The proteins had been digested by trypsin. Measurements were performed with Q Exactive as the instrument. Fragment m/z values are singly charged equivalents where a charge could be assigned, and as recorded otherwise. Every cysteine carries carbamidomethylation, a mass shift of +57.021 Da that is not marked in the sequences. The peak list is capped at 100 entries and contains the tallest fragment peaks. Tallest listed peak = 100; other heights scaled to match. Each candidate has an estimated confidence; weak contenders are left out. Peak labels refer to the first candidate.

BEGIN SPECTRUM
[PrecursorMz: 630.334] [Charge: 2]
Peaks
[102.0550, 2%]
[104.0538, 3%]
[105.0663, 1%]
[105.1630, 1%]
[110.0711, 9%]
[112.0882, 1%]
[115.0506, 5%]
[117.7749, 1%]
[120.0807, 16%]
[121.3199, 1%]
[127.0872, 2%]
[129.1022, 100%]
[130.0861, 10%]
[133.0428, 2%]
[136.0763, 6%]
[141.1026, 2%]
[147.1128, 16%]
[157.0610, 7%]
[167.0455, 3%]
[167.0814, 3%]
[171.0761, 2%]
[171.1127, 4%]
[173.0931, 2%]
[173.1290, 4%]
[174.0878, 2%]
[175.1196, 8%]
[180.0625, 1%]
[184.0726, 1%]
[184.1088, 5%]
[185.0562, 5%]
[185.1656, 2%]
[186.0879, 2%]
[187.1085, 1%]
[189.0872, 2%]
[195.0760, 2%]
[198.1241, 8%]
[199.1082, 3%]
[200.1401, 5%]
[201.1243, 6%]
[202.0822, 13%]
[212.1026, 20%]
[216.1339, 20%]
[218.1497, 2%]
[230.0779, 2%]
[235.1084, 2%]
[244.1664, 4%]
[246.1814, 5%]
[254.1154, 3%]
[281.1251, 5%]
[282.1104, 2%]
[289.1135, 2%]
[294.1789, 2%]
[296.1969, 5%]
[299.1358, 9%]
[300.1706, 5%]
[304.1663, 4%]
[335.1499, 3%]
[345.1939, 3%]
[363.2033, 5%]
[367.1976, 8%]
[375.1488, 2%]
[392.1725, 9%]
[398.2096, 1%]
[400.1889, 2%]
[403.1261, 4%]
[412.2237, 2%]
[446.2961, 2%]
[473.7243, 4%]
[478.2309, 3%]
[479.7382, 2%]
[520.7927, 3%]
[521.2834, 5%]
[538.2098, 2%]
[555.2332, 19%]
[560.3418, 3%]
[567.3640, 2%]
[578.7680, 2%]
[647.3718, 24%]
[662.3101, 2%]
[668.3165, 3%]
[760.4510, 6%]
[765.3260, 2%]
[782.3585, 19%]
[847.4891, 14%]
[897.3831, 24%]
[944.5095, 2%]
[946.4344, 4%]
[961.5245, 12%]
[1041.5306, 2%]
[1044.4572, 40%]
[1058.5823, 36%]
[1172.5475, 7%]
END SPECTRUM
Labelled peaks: 147.1128 = y1, 246.1814 = y2, 446.2961 = y4, 560.3418 = y5, 647.3718 = y6, 760.4510 = y7, 847.4891 = y8, 961.5245 = y9, 1058.5823 = y10, 202.0822 = b2, 299.1358 = b3, 129.1022 = y1-H2O, 130.0861 = y1-NH3, 944.5095 = y9-NH3, 520.7927 = y10-H2O²⁺, 521.2834 = y10-NH3²⁺, 184.0726 = b2-H2O, 185.0562 = b2-NH3, 281.1251 = b3-H2O, 282.1104 = b3-NH3, 174.0878 = a2, 289.1135 = SNS internal
Peptide candidates:
1. SNPNSISNSLVK, confident
PTMs: none
Molecular formula: C52H90N16O20
Theoretical neutral mass: 1258.6517 Da
Intensity explained: 43%
Bonds covered: 9 of 11
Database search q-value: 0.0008
Order not fixed by the main ion series: S1-N2, S9-L10